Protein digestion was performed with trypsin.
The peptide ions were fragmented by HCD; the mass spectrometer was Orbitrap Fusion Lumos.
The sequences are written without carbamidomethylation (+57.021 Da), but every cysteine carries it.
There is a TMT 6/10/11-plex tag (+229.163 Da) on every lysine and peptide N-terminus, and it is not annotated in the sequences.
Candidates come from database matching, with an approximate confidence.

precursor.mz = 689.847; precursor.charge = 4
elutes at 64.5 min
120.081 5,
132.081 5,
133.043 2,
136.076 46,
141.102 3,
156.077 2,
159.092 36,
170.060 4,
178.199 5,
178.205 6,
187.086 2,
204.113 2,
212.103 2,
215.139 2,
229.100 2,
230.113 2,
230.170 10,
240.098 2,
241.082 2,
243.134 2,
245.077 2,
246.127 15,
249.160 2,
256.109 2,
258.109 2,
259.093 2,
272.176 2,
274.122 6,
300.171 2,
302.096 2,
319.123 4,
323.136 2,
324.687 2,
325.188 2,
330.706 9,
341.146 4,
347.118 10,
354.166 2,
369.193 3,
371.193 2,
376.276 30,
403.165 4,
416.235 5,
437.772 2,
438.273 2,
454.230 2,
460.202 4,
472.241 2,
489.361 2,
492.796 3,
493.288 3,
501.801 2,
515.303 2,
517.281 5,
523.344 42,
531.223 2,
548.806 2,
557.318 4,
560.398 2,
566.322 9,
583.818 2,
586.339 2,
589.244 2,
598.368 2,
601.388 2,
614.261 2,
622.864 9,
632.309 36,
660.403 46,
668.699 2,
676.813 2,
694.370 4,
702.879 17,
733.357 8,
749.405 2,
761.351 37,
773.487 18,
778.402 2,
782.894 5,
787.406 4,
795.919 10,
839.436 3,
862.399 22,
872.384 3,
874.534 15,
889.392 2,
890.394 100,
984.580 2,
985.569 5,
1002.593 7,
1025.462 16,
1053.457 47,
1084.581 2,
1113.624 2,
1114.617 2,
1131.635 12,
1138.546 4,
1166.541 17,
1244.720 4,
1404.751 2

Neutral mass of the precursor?
2755.359 Da [(m/z − 1.00728) × 4].

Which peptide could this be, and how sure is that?
GETDEEYLWCIEQTLHFK
Confidence: high

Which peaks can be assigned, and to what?
y1 = 376.276, y2 = 523.344, y3 = 660.403, y3++ = 330.706, y4 = 773.487, y5 = 874.534, y5++ = 437.772, y6 = 1002.593, y6++ = 501.801, y7 = 1131.635, y7++ = 566.322, y8 = 1244.720, y8++ = 622.864, y9 = 1404.751, y9++ = 702.879, y10++ = 795.919, b2 = 416.235, b3 = 517.281, b4 = 632.309, b5 = 761.351, b6 = 890.394, b7 = 1053.457, b8 = 1166.541, y6-H2O = 984.580, y6-NH3 = 985.569, y6-H2O++ = 492.796, y6-NH3++ = 493.288, y7-H2O = 1113.624, y7-NH3 = 1114.617, y7-H2O++ = 557.318, y9-NH3++ = 694.370, y10-NH3++ = 787.406, b6-H2O = 872.384, a5 = 733.357, a6 = 862.399, a7 = 1025.462, a8 = 1138.546, internal QT-H2O = 212.103, internal TL = 215.139, internal QT = 230.113, internal EQ-H2O = 240.098, internal EE-H2O = 241.082, internal IE = 243.134, internal DE = 245.077, internal CI-CO = 246.127, internal EQ = 258.109, internal EE = 259.093, internal LW-CO = 272.176, internal CI = 274.122, internal LW = 300.171, internal WC-CO = 319.123, internal WC = 347.118, internal IEQ = 371.193, internal CIE = 403.165, internal LWC = 460.202, internal IEQT = 472.241, internal CIEQ = 531.223, internal WCIE = 589.244, immonium F = 120.081, immonium C(cam) = 133.043, immonium Y = 136.076, immonium W = 159.092, tag ion = 230.170

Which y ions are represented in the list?
y1, y2, y3, y4, y5, y6, y7, y8, y9 and y10.

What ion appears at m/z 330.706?
m/z: 330.706 | Ion: y3++ | Description: the last 3 residues (HFK), charge 2+

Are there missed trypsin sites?
The peptide contains none.

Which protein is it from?
Adenosylhomocysteinase (Ahcy, P50247), residues 104 to 121 (shared; other genes: 2).